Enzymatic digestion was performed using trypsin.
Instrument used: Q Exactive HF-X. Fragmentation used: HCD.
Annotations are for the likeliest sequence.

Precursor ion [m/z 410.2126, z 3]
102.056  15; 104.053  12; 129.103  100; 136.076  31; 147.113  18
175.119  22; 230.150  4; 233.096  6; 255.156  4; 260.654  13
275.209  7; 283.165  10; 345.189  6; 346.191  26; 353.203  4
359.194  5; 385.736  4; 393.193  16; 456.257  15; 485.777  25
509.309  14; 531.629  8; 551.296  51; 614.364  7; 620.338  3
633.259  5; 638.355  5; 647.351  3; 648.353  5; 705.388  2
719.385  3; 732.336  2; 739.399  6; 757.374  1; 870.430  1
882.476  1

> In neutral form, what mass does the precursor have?
Computed: 1227.616 Da. Method: (m/z − 1.00728) × 3.

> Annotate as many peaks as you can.
129.103 y1-H2O | 147.113 y1 | 102.056 imm(E) | 509.309 y4 | 104.053 imm(M) | 275.209 y2 | 739.399 y6 | 359.194 b3 | 638.355 y5 | 230.150 b2 | 255.156 y4²⁺ | 620.338 y5-H2O | 870.430 y7

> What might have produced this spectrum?
TKEMTESFKK [99%]

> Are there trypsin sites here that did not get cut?
2, namely after K2 and K9.